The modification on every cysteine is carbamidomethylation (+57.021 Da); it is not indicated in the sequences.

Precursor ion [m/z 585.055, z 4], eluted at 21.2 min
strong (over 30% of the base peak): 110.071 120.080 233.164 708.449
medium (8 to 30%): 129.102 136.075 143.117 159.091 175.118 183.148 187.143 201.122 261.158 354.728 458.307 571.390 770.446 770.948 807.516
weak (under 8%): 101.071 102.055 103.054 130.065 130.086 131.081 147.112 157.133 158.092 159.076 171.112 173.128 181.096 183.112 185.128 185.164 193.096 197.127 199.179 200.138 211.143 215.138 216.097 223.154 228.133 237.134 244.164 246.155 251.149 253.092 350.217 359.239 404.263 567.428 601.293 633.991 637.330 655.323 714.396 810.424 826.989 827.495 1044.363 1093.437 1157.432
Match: IFISAGEHDM[+15.9949]ADNIVHIVLAR
Match probability: 0.99
Other candidates: none close
Mods: oxidation on M10
Elemental formula: C103H165N29O31S
Monoisotopic mass: 2336.1947 Da
Matched intensity: 69%
Residues the ladder does not order: I1-F2, S4-E7, H8-I14
Labelled peaks: 102.055 (imm. E), 110.071 (imm. H), 120.080 (imm. F), 131.081 (internal-SA-28), 157.133 (internal-LA-28), 158.092 (y1-17), 159.076 (internal-SA), 173.128 (internal-IS-28), 175.118 (y1), 183.112 (internal-IS-18), 185.128 (internal-LA), 200.138 (internal-NI-28), 201.122 (internal-IS), 216.097 (internal-SAG), 223.154 (internal-HI-28), 228.133 (internal-NI), 233.164 (a2), 237.134 (internal-VH), 246.155 (y2), 251.149 (internal-HI), 253.092 (internal-HD), 261.158 (b2), 350.217 (internal-IVH), 354.728 (y6^2), 359.239 (y3), 404.263 (y7^2), 458.307 (y4), 571.390 (y5), 655.323 (y18^3), 708.449 (y6), 807.516 (y7), 810.424 (y14^2)

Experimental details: Cleavage enzyme: trypsin. Tandem mass spectra were obtained on Q Exactive HF by means of HCD fragmentation.